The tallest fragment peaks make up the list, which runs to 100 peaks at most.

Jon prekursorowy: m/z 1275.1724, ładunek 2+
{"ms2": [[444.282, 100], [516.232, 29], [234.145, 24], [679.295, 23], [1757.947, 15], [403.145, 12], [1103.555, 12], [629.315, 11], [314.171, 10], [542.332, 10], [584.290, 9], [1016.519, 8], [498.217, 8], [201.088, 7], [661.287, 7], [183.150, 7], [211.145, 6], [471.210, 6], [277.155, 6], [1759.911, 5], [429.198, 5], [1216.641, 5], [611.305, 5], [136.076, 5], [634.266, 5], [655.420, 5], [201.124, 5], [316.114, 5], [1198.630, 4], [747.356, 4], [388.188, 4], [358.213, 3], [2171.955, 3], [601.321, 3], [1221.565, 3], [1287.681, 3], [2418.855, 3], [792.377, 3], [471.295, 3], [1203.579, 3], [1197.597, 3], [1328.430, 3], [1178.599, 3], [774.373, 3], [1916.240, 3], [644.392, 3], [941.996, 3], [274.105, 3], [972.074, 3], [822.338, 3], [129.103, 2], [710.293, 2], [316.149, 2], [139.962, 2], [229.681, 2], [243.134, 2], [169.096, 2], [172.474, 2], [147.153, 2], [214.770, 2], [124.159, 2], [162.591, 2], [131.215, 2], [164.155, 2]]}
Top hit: LSDAELYPIFLALSGGEETVPISK, 99%
Molecular formula: C117H185N25O38; Theoretical neutral mass: 2548.3312 Da; Explained intensity: 74%; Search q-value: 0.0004; From protein: Paraflagellar rod component (Tb10.6k15.1510, Q38A81); Location: 587-610; Order taken from the database: L1-S2, A4-E5, P8-L11, G15-E18, T19-V20, P21-I22, S23-K24
Matched peaks: [(444.282, "y4"), (516.232, "b5"), (234.145, "y2"), (1757.947, "y17"), (403.145, "int SDAE"), (1103.555, "y11"), (629.315, "b6"), (314.171, "int AEL"), (542.332, "int PIFLA"), (1016.519, "y10"), (498.217, "b5-H2O"), (201.088, "int AE"), (183.150, "int PI-CO"), (211.145, "int PI"), (277.155, "int LY"), (429.198, "int DAEL"), (1216.641, "y12"), (611.305, "b6-H2O"), (136.076, "imm Y"), (655.420, "int PIFLAL"), (201.124, "b2"), (316.114, "int DAE"), (1198.630, "y12-H2O"), (358.213, "int PIF"), (601.321, "a6"), (1287.681, "y13"), (792.377, "b7"), (471.295, "int PIFL"), (774.373, "b7-H2O"), (644.392, "y6"), (274.105, "int SDA"), (129.103, "y1-H2O"), (316.149, "b3"), (243.134, "int EL")]

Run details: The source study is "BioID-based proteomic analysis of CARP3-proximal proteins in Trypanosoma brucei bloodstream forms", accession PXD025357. The sample analysed here came from Trypanosoma brucei. BioID streptavidin enrichment; short SDS-PAGE single band, reduction, alkylation, in-gel trypsin digest; nanoLC C18 108 min gradient on Q Exactive, positive mode, top-12 data-dependent HCD. Conditions of this sample: material: cells; time: bloodstream form. The proteins had been digested by trypsin. Acquired on Q Exactive. Fragment m/z values are singly charged equivalents where a charge could be assigned, and as recorded otherwise.